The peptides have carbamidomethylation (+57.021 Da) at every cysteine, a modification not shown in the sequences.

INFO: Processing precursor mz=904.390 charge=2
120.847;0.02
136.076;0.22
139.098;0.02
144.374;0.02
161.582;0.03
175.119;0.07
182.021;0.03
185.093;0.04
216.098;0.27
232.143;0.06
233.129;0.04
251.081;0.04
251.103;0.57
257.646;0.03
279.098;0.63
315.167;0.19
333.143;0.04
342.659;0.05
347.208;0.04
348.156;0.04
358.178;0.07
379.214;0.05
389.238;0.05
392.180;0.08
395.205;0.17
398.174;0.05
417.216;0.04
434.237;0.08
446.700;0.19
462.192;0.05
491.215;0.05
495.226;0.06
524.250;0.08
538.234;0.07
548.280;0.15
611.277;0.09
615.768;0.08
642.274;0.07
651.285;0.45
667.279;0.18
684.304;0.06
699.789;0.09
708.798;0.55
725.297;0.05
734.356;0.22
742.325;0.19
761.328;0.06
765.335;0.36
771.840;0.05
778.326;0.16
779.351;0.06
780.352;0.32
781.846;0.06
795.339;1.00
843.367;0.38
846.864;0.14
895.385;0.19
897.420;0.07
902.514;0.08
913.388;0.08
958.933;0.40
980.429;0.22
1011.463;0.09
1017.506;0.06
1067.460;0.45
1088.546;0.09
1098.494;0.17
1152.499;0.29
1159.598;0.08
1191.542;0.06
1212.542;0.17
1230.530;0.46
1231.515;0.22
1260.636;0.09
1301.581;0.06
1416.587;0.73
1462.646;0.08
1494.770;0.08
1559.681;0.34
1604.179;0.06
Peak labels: {"175.119": "y1", "232.143": "y2", "395.205": "y3", "524.250": "y4", "611.277": "y5", "742.325": "y6", "843.367": "y7", "980.429": "y8", "1067.460": "y9", "1230.530": "y10", "615.768": "y10++", "1301.581": "y11", "651.285": "y11++", "1416.587": "y12", "708.798": "y12++", "765.335": "y13++", "846.864": "y14++", "279.098": "b2", "392.180": "b3", "725.297": "y6-NH3", "642.274": "y11-H2O++", "699.789": "y12-H2O++", "251.103": "a2", "895.385": "p-H2O++", "136.076": "imm(Y)"}
Top candidate: DYIN[Deamidated]AYSHTMSEYGR
Probability: 90%
Formula: C78H110N20O28S; Calculated mass: 1806.7519 Da; Source protein: Syntaxin-18 (STX18, Q9P2W9); Protein positions: 73-87; Taxon: Homo sapiens

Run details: The sample derives from Homo sapiens. The digest was prepared with trypsin. The spectra were recorded with HCD fragmentation.